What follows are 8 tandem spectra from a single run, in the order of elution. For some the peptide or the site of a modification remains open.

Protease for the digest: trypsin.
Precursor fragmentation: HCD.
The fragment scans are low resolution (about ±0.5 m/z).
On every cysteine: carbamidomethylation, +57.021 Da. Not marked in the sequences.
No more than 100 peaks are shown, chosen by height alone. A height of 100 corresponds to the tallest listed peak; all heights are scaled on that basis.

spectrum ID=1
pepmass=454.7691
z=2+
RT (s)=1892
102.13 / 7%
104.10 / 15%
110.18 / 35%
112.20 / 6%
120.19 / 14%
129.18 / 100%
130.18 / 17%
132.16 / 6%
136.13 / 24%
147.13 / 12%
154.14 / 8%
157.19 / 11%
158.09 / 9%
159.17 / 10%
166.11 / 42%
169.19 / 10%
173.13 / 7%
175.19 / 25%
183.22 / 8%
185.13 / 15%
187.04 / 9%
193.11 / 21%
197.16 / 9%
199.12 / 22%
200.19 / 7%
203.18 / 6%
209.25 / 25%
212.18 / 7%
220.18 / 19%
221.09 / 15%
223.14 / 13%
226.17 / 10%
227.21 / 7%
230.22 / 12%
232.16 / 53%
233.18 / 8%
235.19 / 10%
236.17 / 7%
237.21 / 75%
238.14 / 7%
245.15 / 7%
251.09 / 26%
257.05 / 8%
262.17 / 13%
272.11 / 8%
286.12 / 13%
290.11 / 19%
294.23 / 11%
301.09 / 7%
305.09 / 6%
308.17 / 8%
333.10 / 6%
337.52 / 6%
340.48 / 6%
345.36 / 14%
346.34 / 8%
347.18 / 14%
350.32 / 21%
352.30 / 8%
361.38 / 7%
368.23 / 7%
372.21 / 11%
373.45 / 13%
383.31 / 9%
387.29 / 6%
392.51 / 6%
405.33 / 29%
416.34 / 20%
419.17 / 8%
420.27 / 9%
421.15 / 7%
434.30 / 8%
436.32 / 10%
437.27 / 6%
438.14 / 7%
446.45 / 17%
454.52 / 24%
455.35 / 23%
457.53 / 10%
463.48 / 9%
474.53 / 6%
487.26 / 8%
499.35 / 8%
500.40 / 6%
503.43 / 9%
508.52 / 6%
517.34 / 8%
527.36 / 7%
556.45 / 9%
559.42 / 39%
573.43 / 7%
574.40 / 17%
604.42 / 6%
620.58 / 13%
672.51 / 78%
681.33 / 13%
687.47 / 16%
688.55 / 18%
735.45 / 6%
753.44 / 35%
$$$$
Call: VHIIVN(+0.98)GR, confident
Chemical formula: C40H69N13O11 | Mass error: -0.3 ppm | Bond coverage: 7 of 7 | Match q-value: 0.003 | Protein: ABC transporter, ATP-binding protein, Ycf16 family (DR_2107, Q9RSL7) | Stretches of unproven order: none
What each peak is: immonium H at 110.18, y1-H2O+ at 157.19, y1+ at 175.19, a2+ at 209.25, y2+ at 232.16, b2+ at 237.21, y3+ at 347.18, b3+ at 350.32, y7++ at 405.33, b4+ at 463.48, y5+ at 559.42, y6+ at 672.51

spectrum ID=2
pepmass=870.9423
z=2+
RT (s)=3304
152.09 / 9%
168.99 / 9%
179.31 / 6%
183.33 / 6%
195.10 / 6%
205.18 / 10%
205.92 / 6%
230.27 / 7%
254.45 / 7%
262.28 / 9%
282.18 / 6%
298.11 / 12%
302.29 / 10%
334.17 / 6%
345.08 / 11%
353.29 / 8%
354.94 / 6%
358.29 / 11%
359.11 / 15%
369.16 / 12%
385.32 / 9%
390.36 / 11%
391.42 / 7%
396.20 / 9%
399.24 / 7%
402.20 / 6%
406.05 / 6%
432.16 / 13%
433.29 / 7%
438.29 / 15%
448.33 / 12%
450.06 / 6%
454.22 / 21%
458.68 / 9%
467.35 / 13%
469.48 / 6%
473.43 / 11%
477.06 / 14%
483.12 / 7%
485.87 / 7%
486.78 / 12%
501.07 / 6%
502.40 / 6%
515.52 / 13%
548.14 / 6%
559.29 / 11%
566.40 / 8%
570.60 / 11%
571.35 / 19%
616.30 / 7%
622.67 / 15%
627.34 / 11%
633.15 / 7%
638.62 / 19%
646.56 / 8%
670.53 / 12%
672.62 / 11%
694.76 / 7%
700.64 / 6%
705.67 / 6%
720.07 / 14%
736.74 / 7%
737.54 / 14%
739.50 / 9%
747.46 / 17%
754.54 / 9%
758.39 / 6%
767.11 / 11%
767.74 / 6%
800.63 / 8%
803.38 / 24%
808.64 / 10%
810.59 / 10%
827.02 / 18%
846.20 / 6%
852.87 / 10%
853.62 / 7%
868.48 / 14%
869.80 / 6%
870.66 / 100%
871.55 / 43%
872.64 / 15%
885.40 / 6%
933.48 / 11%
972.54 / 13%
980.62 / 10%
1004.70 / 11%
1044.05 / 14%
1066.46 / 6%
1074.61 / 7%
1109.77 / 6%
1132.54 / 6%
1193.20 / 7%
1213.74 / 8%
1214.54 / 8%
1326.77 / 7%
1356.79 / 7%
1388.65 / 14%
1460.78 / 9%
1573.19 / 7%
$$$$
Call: no reliable match

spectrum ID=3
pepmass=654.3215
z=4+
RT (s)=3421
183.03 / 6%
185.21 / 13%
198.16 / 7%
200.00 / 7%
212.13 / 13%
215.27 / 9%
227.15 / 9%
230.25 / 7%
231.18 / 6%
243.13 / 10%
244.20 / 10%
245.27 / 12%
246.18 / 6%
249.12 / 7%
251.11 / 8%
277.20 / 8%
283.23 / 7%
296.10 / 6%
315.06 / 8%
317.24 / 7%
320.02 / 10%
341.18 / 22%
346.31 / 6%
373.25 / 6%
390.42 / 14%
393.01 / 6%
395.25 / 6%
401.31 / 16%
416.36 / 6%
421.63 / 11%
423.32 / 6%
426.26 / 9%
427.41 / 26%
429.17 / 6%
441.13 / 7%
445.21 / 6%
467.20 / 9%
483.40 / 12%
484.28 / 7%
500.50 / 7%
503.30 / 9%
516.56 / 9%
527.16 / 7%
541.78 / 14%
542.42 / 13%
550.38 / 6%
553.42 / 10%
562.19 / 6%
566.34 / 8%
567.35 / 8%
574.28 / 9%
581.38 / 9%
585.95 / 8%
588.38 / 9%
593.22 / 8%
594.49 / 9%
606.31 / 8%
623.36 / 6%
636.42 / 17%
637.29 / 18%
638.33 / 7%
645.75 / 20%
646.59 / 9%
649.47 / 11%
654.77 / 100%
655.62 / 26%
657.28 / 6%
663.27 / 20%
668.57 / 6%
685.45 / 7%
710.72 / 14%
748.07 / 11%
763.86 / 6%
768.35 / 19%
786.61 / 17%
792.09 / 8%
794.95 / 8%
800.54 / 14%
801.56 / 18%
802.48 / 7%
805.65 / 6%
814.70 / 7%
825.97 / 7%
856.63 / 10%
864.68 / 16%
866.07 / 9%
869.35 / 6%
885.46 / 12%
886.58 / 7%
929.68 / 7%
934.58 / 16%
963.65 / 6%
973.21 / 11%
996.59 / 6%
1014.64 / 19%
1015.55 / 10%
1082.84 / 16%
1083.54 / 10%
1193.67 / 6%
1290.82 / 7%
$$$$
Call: KLNEGDEVEFEIEPGQN(+0.98)GKGPQAK, fairly confident
Chemical formula: C112H176N30O42 | Mass error: +0.4 ppm | Bond coverage: 13 of 23 | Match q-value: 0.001 | Protein: Cold shock protein, CSD family (DR_0907, Q9RVW4) | Stretches of unproven order: K1-G5, P14-Q16, G18-K19, G20-P21, Q22-K24
What each peak is: y3+ at 346.31, y5+ at 500.50, b5+ at 542.42, b10++ at 581.38, y12++ at 606.31, b6+ at 657.28, y13++ at 663.27, y7-NH3+ at 668.57, y7+ at 685.45, b7+ at 786.61, y8+ at 800.54, b8+ at 885.46, b8+ isotope at 886.58, b9-H2O+ at 996.59, b9+ at 1014.64, b9+ isotope at 1015.55, y11+ at 1082.84, b11+ at 1290.82

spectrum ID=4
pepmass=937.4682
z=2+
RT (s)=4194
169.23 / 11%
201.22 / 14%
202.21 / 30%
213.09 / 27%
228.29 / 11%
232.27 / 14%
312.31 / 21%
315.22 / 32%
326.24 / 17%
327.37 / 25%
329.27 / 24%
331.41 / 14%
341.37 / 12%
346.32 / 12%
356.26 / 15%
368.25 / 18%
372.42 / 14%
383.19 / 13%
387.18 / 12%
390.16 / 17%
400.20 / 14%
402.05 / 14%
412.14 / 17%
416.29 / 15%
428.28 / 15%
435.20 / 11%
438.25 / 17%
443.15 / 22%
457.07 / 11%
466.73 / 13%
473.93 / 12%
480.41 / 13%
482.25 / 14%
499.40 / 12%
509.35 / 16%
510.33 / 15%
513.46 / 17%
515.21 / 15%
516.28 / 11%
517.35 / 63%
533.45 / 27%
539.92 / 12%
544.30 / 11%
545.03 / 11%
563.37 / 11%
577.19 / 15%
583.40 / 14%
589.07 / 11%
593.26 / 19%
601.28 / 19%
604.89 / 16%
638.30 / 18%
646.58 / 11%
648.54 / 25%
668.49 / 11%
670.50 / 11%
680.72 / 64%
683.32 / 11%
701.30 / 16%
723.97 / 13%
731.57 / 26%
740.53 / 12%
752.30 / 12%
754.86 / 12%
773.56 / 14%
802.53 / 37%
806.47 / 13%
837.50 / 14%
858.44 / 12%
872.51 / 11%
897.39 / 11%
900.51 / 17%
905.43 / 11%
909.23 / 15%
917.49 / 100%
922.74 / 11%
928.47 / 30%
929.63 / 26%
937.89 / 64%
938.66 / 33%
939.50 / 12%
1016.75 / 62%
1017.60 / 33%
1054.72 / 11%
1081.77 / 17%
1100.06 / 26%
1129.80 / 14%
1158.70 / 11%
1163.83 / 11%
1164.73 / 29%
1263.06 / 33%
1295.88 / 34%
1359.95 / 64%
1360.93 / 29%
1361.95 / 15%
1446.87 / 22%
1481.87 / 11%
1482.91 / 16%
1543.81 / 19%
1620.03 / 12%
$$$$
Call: LSLNSPVM(+15.99)VN(+0.98)GVETSPGR, confident
Chemical formula: C78H132N22O29S | Mass error: -1.7 ppm | Bond coverage: 14 of 17 | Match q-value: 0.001 | Protein: DNA-directed RNA polymerase subunit beta' (rpoC, Q9RVW0) | Stretches of unproven order: L1-S2, L3-N4, G17-R18
What each peak is: b2+ at 201.22, y2+ at 232.27, y3-NH3+ at 312.31, y3+ at 329.27, y4+ at 416.29, b4+ at 428.28, y5-H2O+ at 499.40, y5+ at 517.35, y6+ at 646.58, y13++ at 680.72, y14++ at 723.97, y8+ at 802.53, y16++ at 837.50, b8+ at 858.44, y9-NH3+ at 900.51, y9+ at 917.49, parent-H2O++ at 928.47, y10+ at 1016.75, y10+ isotope at 1017.60, b10-H2O+ at 1054.72, b11+ at 1129.80, y11+ at 1163.83, y12+ at 1263.06, y13+ at 1359.95, y13+ isotope at 1360.93, y14+ at 1446.87, y15-NH3+ at 1543.81

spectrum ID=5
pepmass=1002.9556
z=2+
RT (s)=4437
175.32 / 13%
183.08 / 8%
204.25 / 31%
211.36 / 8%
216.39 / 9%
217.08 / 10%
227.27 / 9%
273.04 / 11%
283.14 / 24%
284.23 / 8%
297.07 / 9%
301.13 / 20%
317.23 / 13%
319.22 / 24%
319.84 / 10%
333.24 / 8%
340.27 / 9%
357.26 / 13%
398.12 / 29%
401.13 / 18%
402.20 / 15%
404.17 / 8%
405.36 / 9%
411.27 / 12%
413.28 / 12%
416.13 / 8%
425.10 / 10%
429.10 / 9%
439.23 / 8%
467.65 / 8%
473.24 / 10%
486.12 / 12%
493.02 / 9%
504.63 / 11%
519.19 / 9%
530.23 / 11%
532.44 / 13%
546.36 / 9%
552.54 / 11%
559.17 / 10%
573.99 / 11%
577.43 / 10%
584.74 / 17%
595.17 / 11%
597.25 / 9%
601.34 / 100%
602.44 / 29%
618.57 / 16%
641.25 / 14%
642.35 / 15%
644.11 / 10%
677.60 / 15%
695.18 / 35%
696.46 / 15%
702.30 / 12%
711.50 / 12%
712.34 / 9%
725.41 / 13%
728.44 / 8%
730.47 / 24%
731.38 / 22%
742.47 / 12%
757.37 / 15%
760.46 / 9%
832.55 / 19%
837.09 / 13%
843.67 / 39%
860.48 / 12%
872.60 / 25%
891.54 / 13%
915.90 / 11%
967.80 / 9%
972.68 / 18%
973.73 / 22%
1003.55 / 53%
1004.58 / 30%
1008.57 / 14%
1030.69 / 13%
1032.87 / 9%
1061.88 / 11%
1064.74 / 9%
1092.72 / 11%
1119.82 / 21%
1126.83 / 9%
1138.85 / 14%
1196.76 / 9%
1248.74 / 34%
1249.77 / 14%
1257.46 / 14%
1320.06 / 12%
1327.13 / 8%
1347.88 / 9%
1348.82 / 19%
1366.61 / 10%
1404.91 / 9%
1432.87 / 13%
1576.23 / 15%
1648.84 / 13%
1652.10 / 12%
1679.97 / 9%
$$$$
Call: LNEGDEVEFEIEPGQN(+0.98)GK, confident
Chemical formula: C85H129N21O35 | Mass error: +0.3 ppm | Bond coverage: 10 of 17 | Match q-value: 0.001 | Protein: Cold shock protein, CSD family (DR_0907, Q9RVW4) | Stretches of unproven order: L1-E3, G4-E6, P13-Q15, G17-K18
What each peak is: y2+ at 204.25, b2-NH3+ at 211.36, y3+ at 319.22, b3-NH3+ at 340.27, b3+ at 357.26, y6+ at 601.34, y6+ isotope at 602.44, b6-NH3+ at 641.25, y7+ at 730.47, b7+ at 757.37, y8+ at 843.67, y9+ at 972.68, y10+ at 1119.82, y11+ at 1248.74, y11+ isotope at 1249.77, y12+ at 1347.88, b12+ at 1404.91, y15+ at 1648.84

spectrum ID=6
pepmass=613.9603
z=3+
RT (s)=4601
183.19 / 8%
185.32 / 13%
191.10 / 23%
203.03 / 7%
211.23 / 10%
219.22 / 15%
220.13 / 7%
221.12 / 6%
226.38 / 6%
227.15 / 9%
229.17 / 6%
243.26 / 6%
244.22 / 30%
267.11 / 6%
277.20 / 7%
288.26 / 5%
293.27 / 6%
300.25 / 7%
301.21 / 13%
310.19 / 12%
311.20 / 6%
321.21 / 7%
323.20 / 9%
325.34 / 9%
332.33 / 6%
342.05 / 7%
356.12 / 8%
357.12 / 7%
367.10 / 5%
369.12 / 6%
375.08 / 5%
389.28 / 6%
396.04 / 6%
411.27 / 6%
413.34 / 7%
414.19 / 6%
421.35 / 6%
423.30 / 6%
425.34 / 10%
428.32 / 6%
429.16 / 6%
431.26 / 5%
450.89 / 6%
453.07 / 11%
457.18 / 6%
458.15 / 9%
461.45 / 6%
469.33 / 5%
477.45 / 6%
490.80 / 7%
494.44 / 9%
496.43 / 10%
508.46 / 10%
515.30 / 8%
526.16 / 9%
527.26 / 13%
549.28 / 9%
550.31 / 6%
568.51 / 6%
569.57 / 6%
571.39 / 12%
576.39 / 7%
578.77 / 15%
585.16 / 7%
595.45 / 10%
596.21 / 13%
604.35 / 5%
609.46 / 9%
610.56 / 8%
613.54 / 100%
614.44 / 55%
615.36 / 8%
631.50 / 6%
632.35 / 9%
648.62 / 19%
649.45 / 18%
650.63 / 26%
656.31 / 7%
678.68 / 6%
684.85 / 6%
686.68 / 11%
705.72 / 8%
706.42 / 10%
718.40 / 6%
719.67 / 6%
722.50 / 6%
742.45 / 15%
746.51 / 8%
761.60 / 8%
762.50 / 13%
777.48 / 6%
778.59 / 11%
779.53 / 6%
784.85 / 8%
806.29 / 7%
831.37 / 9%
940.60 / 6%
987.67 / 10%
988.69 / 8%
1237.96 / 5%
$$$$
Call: N(+0.98)LSNFASLGRECTVDR, fairly confident
Chemical formula: C75H122N24O28S | Mass error: +0.5 ppm | Bond coverage: 4 of 15 | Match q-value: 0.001 | Stretches of unproven order: N1-L2, S3-G9, R10-E11, C12-T13, V14-R16
What each peak is: b2+ at 229.17, y3+ at 389.28, b9++ at 453.07, b11++ at 596.21, y11++ or y5-H2O+ at 632.35, y14++ at 806.29

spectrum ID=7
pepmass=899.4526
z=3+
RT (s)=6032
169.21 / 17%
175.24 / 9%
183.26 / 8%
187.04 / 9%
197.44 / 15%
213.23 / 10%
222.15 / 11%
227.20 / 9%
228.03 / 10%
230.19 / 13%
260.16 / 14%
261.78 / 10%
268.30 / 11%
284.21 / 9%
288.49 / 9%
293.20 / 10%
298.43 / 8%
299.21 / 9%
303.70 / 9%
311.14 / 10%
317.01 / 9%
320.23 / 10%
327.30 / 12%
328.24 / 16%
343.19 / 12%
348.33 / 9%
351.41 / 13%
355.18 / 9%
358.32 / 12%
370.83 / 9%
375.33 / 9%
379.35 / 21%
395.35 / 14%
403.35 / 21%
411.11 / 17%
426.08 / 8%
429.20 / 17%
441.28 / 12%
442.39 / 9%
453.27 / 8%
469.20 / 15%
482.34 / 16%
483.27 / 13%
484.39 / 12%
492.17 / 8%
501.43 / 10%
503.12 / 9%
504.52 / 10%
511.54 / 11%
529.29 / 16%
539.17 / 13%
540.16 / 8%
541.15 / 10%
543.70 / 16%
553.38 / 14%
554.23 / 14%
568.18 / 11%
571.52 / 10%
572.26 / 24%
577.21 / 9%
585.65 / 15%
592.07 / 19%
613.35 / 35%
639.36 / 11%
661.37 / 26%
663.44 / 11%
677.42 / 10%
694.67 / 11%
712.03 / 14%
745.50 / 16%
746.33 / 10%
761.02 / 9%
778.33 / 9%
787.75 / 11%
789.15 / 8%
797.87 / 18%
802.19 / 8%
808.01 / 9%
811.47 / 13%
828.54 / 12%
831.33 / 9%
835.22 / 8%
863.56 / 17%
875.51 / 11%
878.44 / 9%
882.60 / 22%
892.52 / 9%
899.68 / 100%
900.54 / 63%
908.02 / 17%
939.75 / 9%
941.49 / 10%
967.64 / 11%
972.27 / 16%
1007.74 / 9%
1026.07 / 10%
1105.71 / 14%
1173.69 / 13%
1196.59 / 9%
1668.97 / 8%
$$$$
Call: unassigned

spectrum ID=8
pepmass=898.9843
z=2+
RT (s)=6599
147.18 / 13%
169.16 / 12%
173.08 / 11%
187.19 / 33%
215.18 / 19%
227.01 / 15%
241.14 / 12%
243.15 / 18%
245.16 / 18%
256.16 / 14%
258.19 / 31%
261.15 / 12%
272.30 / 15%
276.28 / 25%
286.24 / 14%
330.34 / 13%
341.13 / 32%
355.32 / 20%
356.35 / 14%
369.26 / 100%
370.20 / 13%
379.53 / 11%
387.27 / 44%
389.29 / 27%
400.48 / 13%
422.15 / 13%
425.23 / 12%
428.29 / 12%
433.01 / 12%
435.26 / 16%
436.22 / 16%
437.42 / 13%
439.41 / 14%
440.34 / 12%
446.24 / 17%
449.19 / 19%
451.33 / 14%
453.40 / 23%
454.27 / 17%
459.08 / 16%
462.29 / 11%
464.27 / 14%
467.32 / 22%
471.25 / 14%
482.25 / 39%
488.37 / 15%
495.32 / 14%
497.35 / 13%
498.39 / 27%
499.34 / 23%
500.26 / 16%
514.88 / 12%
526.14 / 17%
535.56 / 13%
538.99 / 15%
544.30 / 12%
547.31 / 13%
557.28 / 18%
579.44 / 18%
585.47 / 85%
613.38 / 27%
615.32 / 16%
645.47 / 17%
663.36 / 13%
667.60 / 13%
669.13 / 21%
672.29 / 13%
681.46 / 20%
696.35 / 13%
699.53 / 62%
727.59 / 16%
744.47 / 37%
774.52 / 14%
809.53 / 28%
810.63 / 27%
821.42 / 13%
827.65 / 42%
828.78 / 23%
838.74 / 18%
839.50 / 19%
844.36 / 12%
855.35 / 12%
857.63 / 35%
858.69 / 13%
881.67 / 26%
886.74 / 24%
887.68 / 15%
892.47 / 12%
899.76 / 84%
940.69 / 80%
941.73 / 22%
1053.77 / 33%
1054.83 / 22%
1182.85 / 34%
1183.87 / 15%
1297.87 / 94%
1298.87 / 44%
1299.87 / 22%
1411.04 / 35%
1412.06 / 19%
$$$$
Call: N(+0.98)GLTIDEIIQNPVIEK, confident
Chemical formula: C79H133N19O28 | Mass error: -1.5 ppm | Bond coverage: 14 of 15 | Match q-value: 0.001 | Protein: V-type ATP synthase alpha chain (atpA, Q9RWG8) | Stretches of unproven order: N1-G2
What each peak is: y1+ at 147.18, b2+ at 173.08, a3+ at 258.19, y2+ at 276.28, b3+ at 286.24, b4-H2O+ at 369.26, b4+ at 387.27, y3+ at 389.29, y4+ at 488.37, y5+ at 585.47, b6+ at 615.32, y6+ at 699.53, b7+ at 744.47, y7+ at 827.65, y7+ isotope at 828.78, b8-H2O+ at 839.50, b8+ at 857.63, b8+ isotope at 858.69, y8+ at 940.69, y8+ isotope at 941.73, y9+ at 1053.77, y9+ isotope at 1054.83, y10+ at 1182.85, y10+ isotope at 1183.87, y11+ at 1297.87, y11+ isotope at 1298.87, y12+ at 1411.04, y12+ isotope at 1412.06